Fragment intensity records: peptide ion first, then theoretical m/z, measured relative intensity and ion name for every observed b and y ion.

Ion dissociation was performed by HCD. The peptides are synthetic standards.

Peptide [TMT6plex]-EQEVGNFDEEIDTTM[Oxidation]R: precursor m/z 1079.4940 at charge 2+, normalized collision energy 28
175.119 26 y1
322.154 3 y2
359.213 45 b1
423.202 7 y3
487.271 22 b2
524.250 100 y4
616.314 57 b3
639.277 13 y5
715.382 53 b4
752.361 14 y6
772.404 12 b5
881.403 10 y7
886.447 15 b6
1010.446 41 y8
1033.515 15 b7
1125.473 4 y9
1148.542 53 b8
1272.541 4 y10
1277.585 9 b9
1406.627 9 b10
1443.606 10 y12
1519.711 7 b11
1542.674 4 y13
1634.738 19 b12

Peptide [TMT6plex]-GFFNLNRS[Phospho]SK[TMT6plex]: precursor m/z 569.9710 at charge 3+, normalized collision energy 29
287.192 2 b1
376.276 14 y1
393.707 4 y4++
434.260 3 b2
450.729 3 y5++
463.308 14 y2
539.803 15 b7++
564.292 100 y7++
581.328 4 b3
623.303 3 b8++
630.306 4 y3
695.371 9 b4
808.456 4 b5
922.498 3 b6

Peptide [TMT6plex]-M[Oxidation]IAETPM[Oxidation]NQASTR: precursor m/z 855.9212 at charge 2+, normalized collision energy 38
175.119 70 y1
276.167 13 y2
363.199 15 y3
377.206 81 b1
434.236 21 y4
490.290 30 b2
561.327 26 b3
562.294 19 y5
676.337 25 y6
690.369 36 b4
791.417 100 b5
920.425 47 y8
1021.473 19 y9
1150.516 8 y10
1221.553 17 y11
1334.637 9 y12

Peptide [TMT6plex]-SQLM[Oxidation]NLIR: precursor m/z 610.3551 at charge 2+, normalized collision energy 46
175.119 100 y1
288.203 11 y2
317.202 36 b1
401.287 7 y3
445.261 80 b2
515.330 17 y4
558.345 57 b3
705.380 6 b4
819.423 7 b5

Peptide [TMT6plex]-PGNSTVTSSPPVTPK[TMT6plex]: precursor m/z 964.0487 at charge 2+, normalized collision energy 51
327.223 3 b1
376.276 61 y1
384.244 30 b2
473.328 100 y2
498.287 54 b3
574.376 9 y3
585.319 51 b4
686.367 68 b5
770.497 3 y5
785.435 28 b6
886.483 15 b7
973.515 6 b8
1060.547 3 b9